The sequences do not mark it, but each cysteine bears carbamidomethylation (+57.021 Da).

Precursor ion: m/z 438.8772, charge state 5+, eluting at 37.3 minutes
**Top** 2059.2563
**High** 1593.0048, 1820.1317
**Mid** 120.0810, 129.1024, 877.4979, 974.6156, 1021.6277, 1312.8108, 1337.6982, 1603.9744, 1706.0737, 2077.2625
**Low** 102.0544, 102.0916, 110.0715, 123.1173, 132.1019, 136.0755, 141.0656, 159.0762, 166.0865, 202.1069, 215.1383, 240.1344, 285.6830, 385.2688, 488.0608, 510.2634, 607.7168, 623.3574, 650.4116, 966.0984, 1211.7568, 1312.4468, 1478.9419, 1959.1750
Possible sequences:
- LEKNINIVRKRLNRPLTL, probability 90%
PTMs: none | Formula: C97H176N32O25 | Precursor mass error: +0.5 ppm | Matched intensity: 71% | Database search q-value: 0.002 | Species: Mus musculus | Residues the ladder does not order: N6-T17
Explained peaks:
102.0544 → E immonium
132.1019 → y1
215.1383 → a2
966.0984 → y16-NH3^2+
974.6156 → y16^2+
1021.6277 → b17-NH3^2+
1593.0048 → y13
1706.0737 → y14
1820.1317 → y15
2059.2563 → b17
2077.2625 → y17

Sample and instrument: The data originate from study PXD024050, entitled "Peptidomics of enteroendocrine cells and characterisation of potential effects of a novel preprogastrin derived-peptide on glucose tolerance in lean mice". The origin of the sample is Mus musculus. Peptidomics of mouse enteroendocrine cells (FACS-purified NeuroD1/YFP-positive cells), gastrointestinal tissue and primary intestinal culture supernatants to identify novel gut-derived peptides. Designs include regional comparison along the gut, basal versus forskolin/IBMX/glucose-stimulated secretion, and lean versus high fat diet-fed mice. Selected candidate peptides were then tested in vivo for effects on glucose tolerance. Keep in mind that nobody digested this sample with a protease before measuring it. The instrument in this experiment was Q Exactive.